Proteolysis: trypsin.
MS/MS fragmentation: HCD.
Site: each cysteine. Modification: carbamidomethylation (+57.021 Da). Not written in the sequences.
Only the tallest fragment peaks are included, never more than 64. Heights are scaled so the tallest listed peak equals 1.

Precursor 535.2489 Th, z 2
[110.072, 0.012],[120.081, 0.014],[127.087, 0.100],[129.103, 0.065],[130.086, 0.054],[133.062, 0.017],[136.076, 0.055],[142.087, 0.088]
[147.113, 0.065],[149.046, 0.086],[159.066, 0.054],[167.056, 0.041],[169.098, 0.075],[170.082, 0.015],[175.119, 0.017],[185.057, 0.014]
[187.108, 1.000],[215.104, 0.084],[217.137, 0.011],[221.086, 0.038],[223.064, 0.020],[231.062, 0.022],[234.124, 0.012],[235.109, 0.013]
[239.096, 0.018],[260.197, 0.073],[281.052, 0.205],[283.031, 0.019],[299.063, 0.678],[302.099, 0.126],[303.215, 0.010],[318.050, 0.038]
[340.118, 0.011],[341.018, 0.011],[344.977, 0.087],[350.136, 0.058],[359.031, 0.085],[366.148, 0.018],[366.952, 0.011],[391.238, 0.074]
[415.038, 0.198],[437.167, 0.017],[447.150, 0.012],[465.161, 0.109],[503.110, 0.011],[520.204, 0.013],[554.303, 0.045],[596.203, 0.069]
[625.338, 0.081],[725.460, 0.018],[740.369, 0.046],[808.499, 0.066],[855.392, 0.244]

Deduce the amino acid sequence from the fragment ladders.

Precursor record: m/z 535.2489 | charge 2+ | neutral mass 1068.483 Da.

Series: y; read from: C-terminus; start: water plus a proton (19.018):
y1 147.113: +128.095 = K
y2 260.197: +113.084 = L/I
y3 391.238: +131.041 = M
y4 554.303: +163.065 = Y
y5 625.338: +71.035 = A
y6 740.369: +115.031 = a mass that would fit D
y7 855.392: +115.023 = D
Going from the last y ion to the whole peptide (MH+): 214.10 = a gap (could be D + V, in either order)

These steps get as far as <214.10>D<115.031>AYMLK, leaving the gaps open. I and L are not distinguished.

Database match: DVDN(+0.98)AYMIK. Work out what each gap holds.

DV accounts for the 214.10 gap (calc. 214.095).
N(+0.98) accounts for the 115.031 gap (calc. 115.027).
Total: 1068.480 Da calculated, 1068.483 Da from the precursor.

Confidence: confident, 99%
Peak assignments: 129.103 is y(1)-18, 130.086 is y(1)-17, 136.076 is immonium Y, 147.113 is y(1), 187.108 is a(2), 215.104 is b(2), 231.062 is int DN(+0.98), 235.109 is int AY, 260.197 is y(2), 302.099 is int DN(+0.98)A, 350.136 is int N(+0.98)AY, 366.148 is int AYM, 391.238 is y(3), 465.161 is int DN(+0.98)AY, 554.303 is y(4), 625.338 is y(5), 740.369 is y(6), 855.392 is y(7)